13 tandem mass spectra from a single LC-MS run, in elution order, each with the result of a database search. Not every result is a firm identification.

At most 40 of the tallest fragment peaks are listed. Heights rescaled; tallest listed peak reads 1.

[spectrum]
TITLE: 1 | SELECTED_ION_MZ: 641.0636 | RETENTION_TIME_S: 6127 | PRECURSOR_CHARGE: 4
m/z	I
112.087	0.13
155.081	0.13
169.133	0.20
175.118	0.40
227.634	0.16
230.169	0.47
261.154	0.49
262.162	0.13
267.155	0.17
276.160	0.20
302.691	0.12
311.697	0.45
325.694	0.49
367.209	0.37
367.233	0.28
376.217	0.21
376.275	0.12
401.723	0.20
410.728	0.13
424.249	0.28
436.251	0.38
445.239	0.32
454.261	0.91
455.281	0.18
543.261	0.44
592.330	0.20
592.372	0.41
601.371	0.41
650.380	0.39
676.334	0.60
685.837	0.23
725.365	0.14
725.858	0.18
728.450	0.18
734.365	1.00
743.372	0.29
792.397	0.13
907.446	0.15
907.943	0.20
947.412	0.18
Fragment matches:
112.09: Imm-R-NH3
155.08: int PG
175.12: y1+
227.63: b2++
230.17: whole tag
267.16: b3-H2O++
276.16: b3++
325.69: b4++
367.21: b5-H2O++
376.22: b5++
410.73: b6-H2O++
436.25: b2-H2O+
454.26: b2+
650.38: b4+
676.33: y6+
685.84: y13-H2O++
734.37: y14-H2O++
743.37: y14++
907.45: y18-H3PO4++
907.94: y18-H3PO4++ iso1
947.41: y9-H2O+
Best hit: (tmt)-HSPVTSS(ph)APGPLRSSN(deam)GTSQQR (leaning)

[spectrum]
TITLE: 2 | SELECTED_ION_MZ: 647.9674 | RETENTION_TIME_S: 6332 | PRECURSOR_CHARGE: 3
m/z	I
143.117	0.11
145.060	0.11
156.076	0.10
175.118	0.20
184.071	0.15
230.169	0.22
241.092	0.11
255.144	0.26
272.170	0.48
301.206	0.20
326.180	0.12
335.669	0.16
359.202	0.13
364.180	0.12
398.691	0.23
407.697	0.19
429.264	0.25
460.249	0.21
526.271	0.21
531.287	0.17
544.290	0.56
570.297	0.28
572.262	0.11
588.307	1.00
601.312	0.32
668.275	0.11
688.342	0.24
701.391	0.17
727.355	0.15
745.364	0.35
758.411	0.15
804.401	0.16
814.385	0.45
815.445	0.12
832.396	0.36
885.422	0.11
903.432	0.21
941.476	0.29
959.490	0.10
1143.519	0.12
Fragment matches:
145.06: int GS
175.12: y1+
230.17: whole tag
255.14: y2-NH3+
272.17: y2+
301.21: b1+
359.20: y3+
429.26: b2+
460.25: y4+
531.29: y5+
544.29: b3+
570.30: y6-H2O+
588.31: y6+
601.31: b4+
701.39: y7+
727.36: b6-H3PO4+
758.41: y8+
814.39: b7-H3PO4+
885.42: b8-H3PO4+
941.48: y11-H2O+
959.49: y11+
1143.52: b12-H3PO4+
Best hit: (tmt)-AQN(deam)GS(ph)GSAGSGGLGATSPR (fairly confident)

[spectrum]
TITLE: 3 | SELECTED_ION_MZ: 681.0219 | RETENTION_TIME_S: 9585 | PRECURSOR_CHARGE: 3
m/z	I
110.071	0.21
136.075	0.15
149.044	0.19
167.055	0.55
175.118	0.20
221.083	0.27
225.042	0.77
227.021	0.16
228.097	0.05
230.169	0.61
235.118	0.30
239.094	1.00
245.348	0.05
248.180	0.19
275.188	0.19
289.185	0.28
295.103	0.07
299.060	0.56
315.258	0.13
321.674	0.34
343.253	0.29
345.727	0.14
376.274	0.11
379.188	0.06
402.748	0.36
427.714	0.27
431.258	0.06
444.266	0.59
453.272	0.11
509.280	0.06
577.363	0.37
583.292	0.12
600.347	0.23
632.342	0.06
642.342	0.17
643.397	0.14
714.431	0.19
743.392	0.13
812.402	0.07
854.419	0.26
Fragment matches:
110.07: Imm-H
175.12: y1+
230.17: whole tag
289.19: b3++
315.26: a1+
321.67: y7-H3PO4++
343.25: b1+
345.73: b4++
379.19: y8-H3PO4++
402.75: b5++
427.71: y9-H3PO4++
444.27: b6-H2O++
453.27: b6++
577.36: b3+
642.34: y7-H3PO4+
854.42: y9-H3PO4+
Best hit: (tmt)-LPHLNTLAPN(deam)GGARS(ph)GR (tentative)

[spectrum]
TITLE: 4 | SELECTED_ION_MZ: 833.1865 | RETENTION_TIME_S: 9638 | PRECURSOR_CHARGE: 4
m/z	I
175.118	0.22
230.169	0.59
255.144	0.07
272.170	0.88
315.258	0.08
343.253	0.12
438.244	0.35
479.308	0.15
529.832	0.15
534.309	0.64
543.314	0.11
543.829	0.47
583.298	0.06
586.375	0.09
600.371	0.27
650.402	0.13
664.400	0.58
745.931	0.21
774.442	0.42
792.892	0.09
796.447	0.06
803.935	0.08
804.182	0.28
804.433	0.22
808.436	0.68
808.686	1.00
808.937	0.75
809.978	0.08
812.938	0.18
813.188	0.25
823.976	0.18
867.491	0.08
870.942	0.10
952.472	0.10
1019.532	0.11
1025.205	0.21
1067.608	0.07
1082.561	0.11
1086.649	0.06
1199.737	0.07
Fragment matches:
175.12: y1+
230.17: whole tag
255.14: y2-NH3+
272.17: y2+
315.26: a1+
343.25: b1+
438.24: y4-H3PO4+
479.31: b4++
534.31: y8-H3PO4++
543.83: b5++
583.30: y8++
600.37: b6++
664.40: b7++
745.93: b8++
774.44: b9++
792.89: y13-H3PO4++
808.44: parent-H3PO4++++
808.69: parent-H3PO4++++ iso1
808.94: parent-H3PO4++++ iso2
823.98: b10++
867.49: b11++
870.94: y15-H3PO4++
952.47: y16-H3PO4++
1067.61: y8-H3PO4+
1082.56: b15++
1086.65: b5+
1199.74: b6+
Best hit: (tmt)-IQK(tmt)EELQYGVSNSNDGTNK(tmt)PS(ph)PR as its M+1 isotope (confident)

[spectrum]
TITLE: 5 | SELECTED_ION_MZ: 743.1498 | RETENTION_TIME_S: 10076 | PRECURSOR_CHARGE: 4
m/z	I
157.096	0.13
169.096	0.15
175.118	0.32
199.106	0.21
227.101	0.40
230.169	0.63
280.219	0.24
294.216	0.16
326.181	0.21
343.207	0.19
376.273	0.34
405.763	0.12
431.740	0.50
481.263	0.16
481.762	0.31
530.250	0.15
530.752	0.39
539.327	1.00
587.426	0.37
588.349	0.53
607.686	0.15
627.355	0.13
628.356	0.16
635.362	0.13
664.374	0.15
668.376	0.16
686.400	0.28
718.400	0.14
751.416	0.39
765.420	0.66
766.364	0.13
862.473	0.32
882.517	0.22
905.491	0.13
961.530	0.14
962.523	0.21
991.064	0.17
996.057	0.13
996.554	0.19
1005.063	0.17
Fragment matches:
169.10: int AP
175.12: y1+
199.11: int PT
227.10: int PE
230.17: whole tag
294.22: b1++
326.18: y3-NH3+
343.21: y3+
405.76: b4-H3PO4++
431.74: y8++
481.26: b5-H2O++
481.76: b5-H2O++ iso1
539.33: y5+
587.43: b1+
668.38: y6+
765.42: y7+
862.47: y8+
961.53: b5-H2O+
Best hit: (tmt)-K(tmt)PGS(ph)APTRLEGLDGTSPPEPVPAR as its M+2 isotope (leaning); alternatively (tmt)-K(tmt)PGSAPTRLEGLDGTS(ph)PPEPVPAR as its M+2 isotope (doubtful)
The site of the modification is ambiguous.

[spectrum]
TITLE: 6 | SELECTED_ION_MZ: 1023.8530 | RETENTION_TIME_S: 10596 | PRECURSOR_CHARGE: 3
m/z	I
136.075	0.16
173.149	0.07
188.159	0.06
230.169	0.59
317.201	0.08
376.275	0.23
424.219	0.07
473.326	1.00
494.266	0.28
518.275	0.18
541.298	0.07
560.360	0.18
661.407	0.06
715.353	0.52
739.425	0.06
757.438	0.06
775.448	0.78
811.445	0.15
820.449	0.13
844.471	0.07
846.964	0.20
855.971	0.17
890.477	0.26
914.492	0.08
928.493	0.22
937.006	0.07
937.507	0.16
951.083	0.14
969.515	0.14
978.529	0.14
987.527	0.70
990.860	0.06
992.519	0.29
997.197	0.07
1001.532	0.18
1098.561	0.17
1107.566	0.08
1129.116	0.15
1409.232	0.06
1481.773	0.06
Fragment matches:
136.08: Imm-Y
230.17: whole tag
317.20: b1+
376.28: y1+
473.33: y2+
494.27: y8++
518.28: b3+
541.30: b8-H2O++
560.36: y3+
661.41: y4+
715.35: b5-H2O+
757.44: y6-H2O+
775.45: y6+
811.45: b14-H2O++
820.45: b14++
846.96: b15-H2O++
855.97: b15++
890.48: y7+
969.52: y8-H2O+
987.53: y8+
990.86: parent-H3PO4+++
1098.56: y9-NH3+
Best hit: (tmt)-SSNQSPLRPGSSLVAY(ph)QPN(deam)GGTSPK(tmt) as its M+1 isotope (fairly confident)

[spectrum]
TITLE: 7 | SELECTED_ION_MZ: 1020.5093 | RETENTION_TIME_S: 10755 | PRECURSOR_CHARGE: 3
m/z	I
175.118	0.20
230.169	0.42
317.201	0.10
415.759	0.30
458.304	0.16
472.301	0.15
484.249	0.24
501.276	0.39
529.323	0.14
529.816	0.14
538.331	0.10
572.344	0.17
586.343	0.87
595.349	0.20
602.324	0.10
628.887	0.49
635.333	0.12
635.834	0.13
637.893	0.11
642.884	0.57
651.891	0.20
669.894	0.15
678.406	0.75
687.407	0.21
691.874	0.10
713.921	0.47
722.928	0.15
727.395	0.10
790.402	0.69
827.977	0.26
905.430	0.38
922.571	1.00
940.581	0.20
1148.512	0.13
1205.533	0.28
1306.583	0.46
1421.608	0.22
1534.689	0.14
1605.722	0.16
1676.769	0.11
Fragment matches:
175.12: y1+
230.17: whole tag
317.20: b1+
415.76: b4-H3PO4++
472.30: b5-H3PO4++
484.25: y4-NH3+
501.28: y4+
529.32: b6-H3PO4++
586.34: b7-H3PO4++
602.32: y5+
635.33: b7++
635.83: b7++ iso1
642.88: b8-H3PO4++
678.41: b9-H3PO4++
691.87: b8++
713.92: b10-H3PO4++
727.40: b9++
790.40: y7+
827.98: b12-H3PO4++
905.43: y8+
1148.51: y11+
1205.53: y12+
1306.58: y13+
1421.61: y14+
1534.69: y15+
1605.72: y16+
1676.77: y17+
Best hit: (tmt)-SSK(tmt)S(ph)LNNLAALDTGGADDSTTPTQR as its M+1 isotope (tentative); alternatively (tmt)-SS(ph)K(tmt)SLNNLAALDTGGADDSTTPTQR as its M+1 isotope (doubtful); alternatively (tmt)-S(ph)SK(tmt)SLNNLAALDTGGADDSTTPTQR as its M+1 isotope (doubtful)
The site of the modification is ambiguous.

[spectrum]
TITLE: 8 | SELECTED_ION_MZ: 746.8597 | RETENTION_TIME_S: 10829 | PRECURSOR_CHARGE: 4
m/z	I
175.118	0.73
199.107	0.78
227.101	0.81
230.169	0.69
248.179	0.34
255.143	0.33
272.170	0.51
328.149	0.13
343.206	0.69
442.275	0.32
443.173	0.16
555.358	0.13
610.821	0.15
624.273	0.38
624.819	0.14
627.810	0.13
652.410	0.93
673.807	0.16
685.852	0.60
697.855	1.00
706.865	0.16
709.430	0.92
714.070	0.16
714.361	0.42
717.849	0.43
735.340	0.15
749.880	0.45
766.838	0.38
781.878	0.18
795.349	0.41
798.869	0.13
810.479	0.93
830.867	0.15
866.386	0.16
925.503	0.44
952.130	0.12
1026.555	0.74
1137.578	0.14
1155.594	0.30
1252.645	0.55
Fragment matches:
175.12: y1+
199.11: int PE-CO
227.10: int PE
230.17: whole tag
255.14: y2-NH3+
272.17: y2+
328.15: int PET
343.21: y3+
442.28: y4+
443.17: int PETD
555.36: y5+
624.27: b9++
624.82: b10-H3PO4++
652.41: y6+
673.81: b10++
709.43: y7+
717.85: b12-H3PO4++
766.84: b12++
781.88: b14-H3PO4++
795.35: b13++
810.48: y8+
830.87: b14++
866.39: b15++
925.50: y9+
1026.56: y10+
1137.58: y11-H2O+
1155.59: y11+
1252.65: y12+
Best hit: (tmt)-SARS(ph)FANM(ox)GVADGAAPETDTGPLVAPR as its M+1 isotope (tentative); alternatively (tmt)-S(ph)ARSFANM(ox)GVADGAAPETDTGPLVAPR as its M+1 isotope (tentative)
The site of the modification is ambiguous.

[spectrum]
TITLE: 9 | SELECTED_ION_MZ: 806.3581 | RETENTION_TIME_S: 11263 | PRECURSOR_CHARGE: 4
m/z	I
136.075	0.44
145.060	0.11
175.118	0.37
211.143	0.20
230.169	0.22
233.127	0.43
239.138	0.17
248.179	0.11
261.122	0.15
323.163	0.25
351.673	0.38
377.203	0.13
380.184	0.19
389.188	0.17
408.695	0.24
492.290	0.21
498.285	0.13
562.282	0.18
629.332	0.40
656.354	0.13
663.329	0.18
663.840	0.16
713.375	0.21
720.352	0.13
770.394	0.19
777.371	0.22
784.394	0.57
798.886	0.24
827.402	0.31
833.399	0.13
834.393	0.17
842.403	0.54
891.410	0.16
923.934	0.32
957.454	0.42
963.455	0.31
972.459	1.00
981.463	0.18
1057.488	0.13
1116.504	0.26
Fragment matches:
136.08: Imm-Y
145.06: int GS
175.12: y1+
230.17: whole tag
233.13: int PY-CO
261.12: int PY
377.20: b1+
492.29: y4+
498.29: b4-CH4SO+
562.28: b4+
656.35: b6-CH4SO+
663.33: b5+
663.84: y11++
713.38: b7-CH4SO+
720.35: b6+
770.39: b8-CH4SO+
777.37: b7+
784.39: y6+
798.89: y15-H3PO4++
834.39: b8+
842.40: y16-H3PO4++
891.41: b9+
923.93: y17-H3PO4++
972.46: y18-H3PO4++
1057.49: y9+
1116.50: b12-CH4SO+
Best hit: (tmt)-M(ox)AGGTGGGGSSDPYSGGSS(ph)LRGTDYEAFVR as its M+1 isotope (leaning); alternatively (tmt)-M(ox)AGGTGGGGSSDPYSGGS(ph)SLRGTDYEAFVR as its M+1 isotope (doubtful)
The site of the modification is ambiguous.

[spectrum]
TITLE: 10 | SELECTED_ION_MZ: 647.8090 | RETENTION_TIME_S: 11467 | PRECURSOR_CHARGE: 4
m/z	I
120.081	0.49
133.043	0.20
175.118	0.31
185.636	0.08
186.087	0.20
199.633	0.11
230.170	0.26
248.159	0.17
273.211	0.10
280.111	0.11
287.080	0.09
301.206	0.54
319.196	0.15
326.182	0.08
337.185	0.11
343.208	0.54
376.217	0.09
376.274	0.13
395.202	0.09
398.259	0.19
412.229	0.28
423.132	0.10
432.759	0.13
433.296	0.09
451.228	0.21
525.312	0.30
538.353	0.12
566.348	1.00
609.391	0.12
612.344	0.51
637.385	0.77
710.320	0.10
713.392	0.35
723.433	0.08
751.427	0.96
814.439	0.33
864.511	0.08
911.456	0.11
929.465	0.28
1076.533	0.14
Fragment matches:
120.08: Imm-F
133.04: Imm-C(cam)
175.12: y1+
186.09: int AN
230.17: whole tag
273.21: a1+
301.21: b1+
326.18: y3-NH3+
337.19: int PPAA
343.21: y3+
398.26: b2+
412.23: y4-H3PO4+
423.13: int C(cam)FD
451.23: int PPAAN
525.31: y5-H3PO4+
538.35: a4+
566.35: b4+
609.39: a5+
612.34: y6-H3PO4+
637.39: b5+
710.32: y6+
713.39: y7-H3PO4+
723.43: a6+
751.43: b6+
814.44: y8-H3PO4+
864.51: b7+
929.47: y9-H3PO4+
1076.53: y10-H3PO4+
Best hit: (tmt)-APPAANLSGTGSC(cam)FDTTSLS(ph)PAR as its M+1 isotope (confident)

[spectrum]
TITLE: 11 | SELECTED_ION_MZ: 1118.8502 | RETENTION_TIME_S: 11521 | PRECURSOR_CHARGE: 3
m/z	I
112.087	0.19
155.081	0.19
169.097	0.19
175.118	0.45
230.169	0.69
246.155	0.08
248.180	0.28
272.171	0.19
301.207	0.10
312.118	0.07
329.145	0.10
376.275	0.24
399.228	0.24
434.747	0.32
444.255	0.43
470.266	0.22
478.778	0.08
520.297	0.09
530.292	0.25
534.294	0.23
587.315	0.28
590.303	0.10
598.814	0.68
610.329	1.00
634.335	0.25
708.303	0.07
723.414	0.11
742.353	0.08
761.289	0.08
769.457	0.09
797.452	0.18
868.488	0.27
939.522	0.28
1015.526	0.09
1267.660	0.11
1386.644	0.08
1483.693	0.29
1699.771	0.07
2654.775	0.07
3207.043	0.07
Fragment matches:
112.09: Imm-R-NH3
155.08: int GP
175.12: y1+
230.17: whole tag
246.16: y2+
329.15: int AQE
399.23: b5++
434.75: b6++
444.26: y4+
470.27: b7++
530.29: b2+
534.29: b8++
587.32: b3+
590.30: b9-NH3++
598.81: b9++
610.33: y6-H3PO4+
634.34: b10++
708.30: y6+
723.41: y7-H3PO4+
742.35: y14-H3PO4++
769.46: a5+
797.45: b5+
868.49: b6+
939.52: b7+
1015.53: y9-H3PO4+
1267.66: b10+
1386.64: y13-H3PO4+
1483.69: y14-H3PO4+
1699.77: y16-H3PO4+
Best hit: (tmt)-YHGPLAAQEAMGTESPGPGC(cam)YELPS(ph)PTAR as its M+1 isotope (confident)

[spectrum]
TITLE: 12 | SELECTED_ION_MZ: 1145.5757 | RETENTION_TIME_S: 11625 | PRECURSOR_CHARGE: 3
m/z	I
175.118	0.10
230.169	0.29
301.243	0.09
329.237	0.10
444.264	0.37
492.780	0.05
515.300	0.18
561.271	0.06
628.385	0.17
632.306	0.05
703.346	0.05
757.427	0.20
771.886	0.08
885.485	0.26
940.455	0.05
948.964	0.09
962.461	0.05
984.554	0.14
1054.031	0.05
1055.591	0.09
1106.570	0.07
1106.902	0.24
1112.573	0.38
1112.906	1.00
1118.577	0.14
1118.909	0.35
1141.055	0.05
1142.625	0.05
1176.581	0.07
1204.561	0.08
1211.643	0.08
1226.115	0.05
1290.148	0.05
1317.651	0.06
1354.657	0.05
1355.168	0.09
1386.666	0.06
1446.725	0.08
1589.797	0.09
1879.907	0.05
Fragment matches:
175.12: y1+
230.17: whole tag
301.24: a1+
329.24: b1+
444.26: b2+
515.30: b3+
561.27: y7+
628.39: b4+
632.31: y8+
703.35: y9+
757.43: b5+
771.89: y18-H3PO4++
885.49: b6+
948.96: y22-H3PO4++
962.46: y12+
984.55: b7+
1054.03: y24-H3PO4++
1055.59: b8+
1106.57: b19-H2O++
1112.57: parent-H3PO4+++
1112.91: parent-H3PO4+++ iso1
1141.06: y26-H3PO4++
1142.63: b9+
1176.58: y27-H3PO4++
1204.56: y15+
1211.64: b10-H2O+
1226.12: y28-H3PO4++
1290.15: y29-H3PO4++
1317.65: y16+
1354.66: y30-H3PO4++
1355.17: y30-H3PO4++ iso1
1386.67: y17-H3PO4+
1446.73: y32-H3PO4++
Best hit: (tmt)-VDALEQVASSPLPGAERS(ph)LGGQSTAAAGGGASGR as its M+1 isotope (confident)

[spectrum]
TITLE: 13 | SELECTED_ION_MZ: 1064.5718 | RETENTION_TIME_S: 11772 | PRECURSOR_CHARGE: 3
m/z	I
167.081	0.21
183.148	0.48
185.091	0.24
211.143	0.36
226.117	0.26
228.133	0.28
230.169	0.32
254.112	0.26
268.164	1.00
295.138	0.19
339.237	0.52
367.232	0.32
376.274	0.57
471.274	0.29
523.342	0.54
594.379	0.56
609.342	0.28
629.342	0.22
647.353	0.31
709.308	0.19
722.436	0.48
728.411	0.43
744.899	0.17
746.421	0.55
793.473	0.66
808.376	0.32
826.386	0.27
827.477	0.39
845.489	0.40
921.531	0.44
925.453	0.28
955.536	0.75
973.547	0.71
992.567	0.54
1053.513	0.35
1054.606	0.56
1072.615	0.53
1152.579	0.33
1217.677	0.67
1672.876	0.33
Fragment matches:
167.08: int PS-H2O
183.15: int PL-CO
185.09: int PS
211.14: int PL
226.12: int PQ
228.13: int VQ
230.17: whole tag
268.16: int PLG
367.23: int VPLG
376.27: y1+
471.27: b3-H3PO4+
523.34: y2+
594.38: y3+
609.34: y9++
629.34: b5-H3PO4+
709.31: b5-H2O+
722.44: y4+
728.41: b6-H3PO4+
744.90: y12++
793.47: y5+
808.38: b6-H2O+
826.39: b6+
827.48: b7-H3PO4+
921.53: y6+
925.45: b7+
955.54: b8-H3PO4+
992.57: y7+
1053.51: b8+
1054.61: b9-H3PO4+
1152.58: b9+
1217.68: y9+
1672.88: y14+
Best hit: (tmt)-TAS(ph)GTVVQVPLGVPSPSSPQAQAQAFK(tmt) as its M+1 isotope (leaning); alternatively (tmt)-T(ph)ASGTVVQVPLGVPSPSSPQAQAQAFK(tmt) as its M+1 isotope (doubtful)
The site of the modification is ambiguous.

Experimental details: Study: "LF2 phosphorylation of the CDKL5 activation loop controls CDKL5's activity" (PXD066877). Organism: Chlamydomonas reinhardtii. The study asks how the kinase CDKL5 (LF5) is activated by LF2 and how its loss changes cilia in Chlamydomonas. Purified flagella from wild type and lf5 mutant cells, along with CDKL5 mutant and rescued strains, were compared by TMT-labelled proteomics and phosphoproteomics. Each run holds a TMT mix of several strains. Flagella proteins separated by SDS-PAGE, in-gel trypsin digestion, TMT 6-plex labelling, high-pH reversed-phase fractionation (8 fractions) or Fe-NTA phosphopeptide enrichment; nanoLC C18 on Q Exactive Plus or Orbitrap Fusion. Sample conditions: method: TMT 6-plex, Q Exactive Plus. Enzyme: trypsin. Ions fragmented via HCD.